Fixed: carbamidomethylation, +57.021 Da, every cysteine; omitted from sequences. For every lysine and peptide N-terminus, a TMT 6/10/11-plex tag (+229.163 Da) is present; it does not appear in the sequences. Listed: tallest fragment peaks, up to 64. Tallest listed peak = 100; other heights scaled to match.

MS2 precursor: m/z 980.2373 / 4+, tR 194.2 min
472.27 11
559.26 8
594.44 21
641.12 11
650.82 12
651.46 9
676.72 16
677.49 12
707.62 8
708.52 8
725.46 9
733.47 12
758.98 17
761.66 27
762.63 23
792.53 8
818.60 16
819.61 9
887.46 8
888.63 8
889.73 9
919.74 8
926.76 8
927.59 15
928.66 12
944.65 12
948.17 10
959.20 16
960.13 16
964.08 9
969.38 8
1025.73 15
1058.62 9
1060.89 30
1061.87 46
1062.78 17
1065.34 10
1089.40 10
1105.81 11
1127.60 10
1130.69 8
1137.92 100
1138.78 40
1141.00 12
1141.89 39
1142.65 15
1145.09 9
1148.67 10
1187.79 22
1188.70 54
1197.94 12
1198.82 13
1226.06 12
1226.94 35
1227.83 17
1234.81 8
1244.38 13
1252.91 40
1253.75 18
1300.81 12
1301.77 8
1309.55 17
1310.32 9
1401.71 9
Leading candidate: NQPGSTLMEILETPATEQQELEHTKDM[Oxidation]ESR via the M+1 peak - 0.80
Assigned peaks: b2 472.27, y17^3+ 758.98, y18^3+ 792.53, b7 927.59, b8 1058.62, y17^2+ 1137.92, b9 or y18^2+ 1187.79, y19^2+ 1252.91, y20^2+ 1309.55

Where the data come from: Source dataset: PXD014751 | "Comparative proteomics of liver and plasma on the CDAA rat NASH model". This one is from Rattus norvegicus. Experimental condition: strain: Han Wistar (RjHan:WI); time: 12 weeks on diet; diet: CDAA and CSAA animals mixed in one TMT plex. Enzyme: trypsin. Instrument = Orbitrap Fusion Lumos; fragmentation = CID. Fragment m/z values are accurate only to about 0.5.